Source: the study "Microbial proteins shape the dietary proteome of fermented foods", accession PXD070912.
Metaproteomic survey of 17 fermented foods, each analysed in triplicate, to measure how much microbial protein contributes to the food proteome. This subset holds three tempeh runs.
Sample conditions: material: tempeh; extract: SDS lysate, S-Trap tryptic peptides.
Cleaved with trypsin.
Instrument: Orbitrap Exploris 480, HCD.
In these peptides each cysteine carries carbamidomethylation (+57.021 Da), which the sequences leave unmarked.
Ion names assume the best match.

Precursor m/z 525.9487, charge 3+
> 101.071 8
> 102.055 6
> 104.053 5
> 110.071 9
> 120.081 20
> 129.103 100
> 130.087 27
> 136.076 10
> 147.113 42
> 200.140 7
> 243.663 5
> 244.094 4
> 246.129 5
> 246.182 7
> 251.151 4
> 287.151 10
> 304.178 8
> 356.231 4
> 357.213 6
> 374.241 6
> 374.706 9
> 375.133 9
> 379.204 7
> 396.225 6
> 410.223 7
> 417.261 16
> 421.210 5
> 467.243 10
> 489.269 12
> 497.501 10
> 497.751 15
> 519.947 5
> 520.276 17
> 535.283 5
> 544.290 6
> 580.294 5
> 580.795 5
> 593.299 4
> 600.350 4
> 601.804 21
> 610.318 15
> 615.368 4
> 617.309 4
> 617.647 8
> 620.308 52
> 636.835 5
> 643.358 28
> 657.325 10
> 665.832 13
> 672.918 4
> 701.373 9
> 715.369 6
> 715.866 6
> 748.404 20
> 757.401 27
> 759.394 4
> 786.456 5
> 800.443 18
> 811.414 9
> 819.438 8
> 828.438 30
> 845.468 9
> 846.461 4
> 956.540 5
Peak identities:
101.071,immonium Q
102.055,immonium E
104.053,immonium M
120.081,immonium F
129.103,y(1)-H2O
130.087,y(1)-NH3
147.113,y(1)
200.140,int(AK)
244.094,int(EN)
246.182,y(2)
287.151,b(2)-NH3
304.178,b(2)
356.231,y(3)-H2O
357.213,y(3)-NH3
374.241,y(3)
374.706,y(6)²⁺
375.133,int(MDQ)
379.204,b(6)²⁺
410.223,y(7)²⁺
417.261,b(3)
467.243,y(8)²⁺
489.269,y(4)
519.947,prec-H2O³⁺
520.276,prec-NH3³⁺
535.283,b(9)-H2O²⁺
544.290,b(9)²⁺
580.294,y(10)²⁺
580.795,y(10)²⁺ iso1
601.804,b(10)²⁺
620.308,y(5)
636.835,y(11)²⁺
643.358,b(5)
657.325,b(11)-NH3²⁺
665.832,b(11)²⁺
715.369,b(12)²⁺
715.866,b(12)²⁺ iso1
748.404,y(6)
757.401,b(6)
800.443,a(7)
811.414,b(7)-NH3
819.438,y(7)
828.438,b(7)
956.540,b(8)
Candidate sequences:
1) FRLPENAKMDQVK 0.99
PTMs: none | Formula: C69H114N20O20S | Error: +0.2 ppm | Cleavages seen: 10 of 12 | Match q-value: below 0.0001 | Measured neutral mass: 1574.824 Da | Stretches of unproven order: F1-R2, P4-E5